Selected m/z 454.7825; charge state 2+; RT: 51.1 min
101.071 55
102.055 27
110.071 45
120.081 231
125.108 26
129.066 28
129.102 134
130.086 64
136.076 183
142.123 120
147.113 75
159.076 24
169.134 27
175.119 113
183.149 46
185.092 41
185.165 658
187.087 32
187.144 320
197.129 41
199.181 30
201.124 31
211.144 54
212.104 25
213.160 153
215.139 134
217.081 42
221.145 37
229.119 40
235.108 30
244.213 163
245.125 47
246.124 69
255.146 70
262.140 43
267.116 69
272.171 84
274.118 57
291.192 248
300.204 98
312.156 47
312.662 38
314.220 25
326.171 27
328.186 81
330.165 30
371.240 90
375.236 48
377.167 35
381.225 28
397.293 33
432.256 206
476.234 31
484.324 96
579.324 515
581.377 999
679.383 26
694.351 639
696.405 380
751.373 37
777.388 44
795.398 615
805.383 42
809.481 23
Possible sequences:
1) VIDPIVPR (99%)
Modified residues: none; Calculated mass: 907.5491 Da; Intensity explained: 38%; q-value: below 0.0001; Protein's organism: Entamoeba histolytica; Neutral mass: 907.550 Da; Residues whose order the peaks leave open: none
Fragment ions: y1 175.119, a2 185.165, b2 213.160, y2-NH3 255.146, y2 272.171, y5²⁺ 291.192, int. IDP 326.171, b3 328.186, y3 371.240, y4 484.324, y5 581.377, y6-NH3 679.383, y6 696.405, y7 809.481
Apparently also in the isolation window: LTDFGISR, 2+, precursor 454.75. Ions: b2 215.139, b3 330.165, y3 375.236, y4 432.256, y5 579.324, y6 694.351, y7 795.398

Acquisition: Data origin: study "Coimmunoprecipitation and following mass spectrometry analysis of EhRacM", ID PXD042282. Sampled organism(s): Entamoeba histolytica HM-1:IMSS. Recorded for this sample: strain: HM-1:IMSS; material: trophozoites; genotype: empty vector (pEhEx-HA mock); treatment: DSP crosslinking; medium: BIS medium; extract: anti-HA co-immunoprecipitation eluate. Proteins were digested with trypsin. Instrument used: Orbitrap Fusion Lumos.